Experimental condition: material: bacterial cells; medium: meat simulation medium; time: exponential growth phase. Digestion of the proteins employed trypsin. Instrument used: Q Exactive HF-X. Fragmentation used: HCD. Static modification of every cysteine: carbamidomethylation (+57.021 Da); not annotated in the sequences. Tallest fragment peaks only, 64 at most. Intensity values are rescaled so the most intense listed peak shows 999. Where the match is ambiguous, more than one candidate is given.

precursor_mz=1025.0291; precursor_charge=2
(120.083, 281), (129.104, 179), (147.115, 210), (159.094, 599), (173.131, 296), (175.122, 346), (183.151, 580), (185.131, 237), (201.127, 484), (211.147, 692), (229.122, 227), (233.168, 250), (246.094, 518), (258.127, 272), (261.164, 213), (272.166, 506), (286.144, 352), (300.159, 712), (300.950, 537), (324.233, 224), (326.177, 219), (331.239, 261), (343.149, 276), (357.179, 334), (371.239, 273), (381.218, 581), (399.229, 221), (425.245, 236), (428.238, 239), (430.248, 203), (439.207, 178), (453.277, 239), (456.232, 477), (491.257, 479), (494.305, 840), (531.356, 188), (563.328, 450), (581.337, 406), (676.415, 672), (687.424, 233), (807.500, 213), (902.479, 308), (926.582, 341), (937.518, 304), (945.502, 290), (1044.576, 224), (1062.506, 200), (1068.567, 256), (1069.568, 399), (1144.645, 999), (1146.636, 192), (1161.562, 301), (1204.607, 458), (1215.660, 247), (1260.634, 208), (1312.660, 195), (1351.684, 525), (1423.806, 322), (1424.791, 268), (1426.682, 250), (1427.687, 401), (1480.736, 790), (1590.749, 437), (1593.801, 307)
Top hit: MNPLIEFCVNNLLSGAEK [99%]
Molecular formula: C89H145N23O28S2
Theoretical neutral mass: 2048.0071 Da
Precursor mass error: +17.8 ppm
Bonds covered: 10 of 17
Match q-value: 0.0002
Observed mass: 2048.044 Da
Residues the ladder does not order: M1-N2, N10-L13, S14-E17
Assigned peaks: 1480.736 [y13], 1351.684 [y12], 246.094 [b2], 491.257 [y5], 456.232 [b4], 1204.607 [y11], 1427.687 [b12-H2O], 902.479 [y16²⁺], 1593.801 [y14], 945.502 [y9], 120.083 [imm. F], 343.149 [b3], 428.238 [a4], 453.277 [int(PLIE)], 324.233 [int(PLI)], 1044.576 [y10], 147.115 [y1], 129.104 [y1-H2O], 439.207 [b4-NH3]